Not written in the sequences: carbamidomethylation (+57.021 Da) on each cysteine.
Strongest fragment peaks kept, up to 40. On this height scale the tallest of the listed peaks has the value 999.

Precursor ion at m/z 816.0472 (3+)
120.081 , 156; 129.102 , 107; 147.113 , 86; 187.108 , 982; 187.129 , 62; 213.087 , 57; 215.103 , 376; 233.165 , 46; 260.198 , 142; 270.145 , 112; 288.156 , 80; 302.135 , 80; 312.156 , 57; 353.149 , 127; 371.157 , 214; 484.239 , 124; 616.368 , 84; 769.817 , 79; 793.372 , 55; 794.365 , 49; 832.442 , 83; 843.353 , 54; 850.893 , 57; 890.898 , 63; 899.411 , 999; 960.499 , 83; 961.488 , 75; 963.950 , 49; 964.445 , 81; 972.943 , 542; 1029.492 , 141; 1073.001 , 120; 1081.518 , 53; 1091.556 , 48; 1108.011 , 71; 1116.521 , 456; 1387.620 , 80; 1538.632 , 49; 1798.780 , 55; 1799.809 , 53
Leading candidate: DVSSLFPDVVNCMQTDNLELK and a sodium ion in place of a proton (+21.982 Da), position not fixed by the fragments - strong, 90%
Protein: AP-2 complex subunit beta (Ap2b1, Q9DBG3)
Fragment annotation:
120.08  imm F
129.10  y1-H2O
147.11  y1
187.11  a2
215.10  b2
260.20  y2
270.15  internal SSL-H2O
288.16  internal SSL
302.14  b3
371.16  b4-H2O
484.24  b5-H2O
616.37  y5
832.44  y7
850.89  y14 2+
890.90  y15-NH3 2+
899.41  y15 2+
960.50  y8
963.95  y16-H2O 2+
964.45  b9-H2O
972.94  y16 2+
1029.49  y17 2+
1073.00  y18 2+
1081.52  b10
1108.01  y19-NH3 2+
1116.52  y19 2+

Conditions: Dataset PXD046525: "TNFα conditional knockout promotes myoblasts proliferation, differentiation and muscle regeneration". The sample material stems from Mus musculus. Digestion: trypsin. The fragmentation method was HCD, and the measurements were made on Orbitrap Exploris 480.